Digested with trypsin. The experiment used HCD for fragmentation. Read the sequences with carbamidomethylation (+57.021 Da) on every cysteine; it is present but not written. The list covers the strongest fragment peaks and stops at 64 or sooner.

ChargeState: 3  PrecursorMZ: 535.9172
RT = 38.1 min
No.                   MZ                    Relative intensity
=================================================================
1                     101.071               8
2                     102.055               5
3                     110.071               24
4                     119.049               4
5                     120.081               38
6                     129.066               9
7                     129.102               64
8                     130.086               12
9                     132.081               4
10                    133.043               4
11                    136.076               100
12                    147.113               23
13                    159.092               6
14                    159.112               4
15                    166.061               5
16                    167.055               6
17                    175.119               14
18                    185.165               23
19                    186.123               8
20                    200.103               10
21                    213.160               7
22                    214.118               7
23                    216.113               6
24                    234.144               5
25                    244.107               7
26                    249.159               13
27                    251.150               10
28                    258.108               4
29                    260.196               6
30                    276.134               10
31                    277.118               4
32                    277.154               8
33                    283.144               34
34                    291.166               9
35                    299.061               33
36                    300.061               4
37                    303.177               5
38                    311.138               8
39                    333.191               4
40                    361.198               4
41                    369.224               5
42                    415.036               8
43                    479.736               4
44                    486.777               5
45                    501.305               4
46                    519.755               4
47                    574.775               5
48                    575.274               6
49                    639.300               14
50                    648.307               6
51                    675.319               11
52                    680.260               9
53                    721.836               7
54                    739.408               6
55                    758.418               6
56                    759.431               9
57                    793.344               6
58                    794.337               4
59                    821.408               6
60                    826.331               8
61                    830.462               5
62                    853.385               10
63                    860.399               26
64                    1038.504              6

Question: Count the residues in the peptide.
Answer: Residues: 14.

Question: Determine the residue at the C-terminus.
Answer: K, lysine.

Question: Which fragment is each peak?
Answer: 147.113 is y1 +K; 234.144 is y2 +S; 291.166 is y3 +G; 853.385 is y8; 1038.504 is y10 +GK; 519.755 is y10++; 648.307 is y12++ +EQ; 721.836 is y13++ +F; 311.138 is b2 +YF; 129.102 is y1-H2O; 130.086 is y1-NH3; 574.775 is y11-H2O++; 575.274 is y11-NH3++; 639.300 is y12-H2O++; 793.344 is b7-NH3; 283.144 is a2; 101.071 is imm(Q); 102.055 is imm(E); 120.081 is imm(F); 133.043 is imm(C(cam)); 136.076 is imm(Y)

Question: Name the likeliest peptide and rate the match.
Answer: YFEQGKGTCPFGSK [confident]

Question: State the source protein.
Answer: E3 ubiquitin-protein ligase makorin-2 (MKRN2, Q9H000), residues 329 to 342.

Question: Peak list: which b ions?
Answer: b2.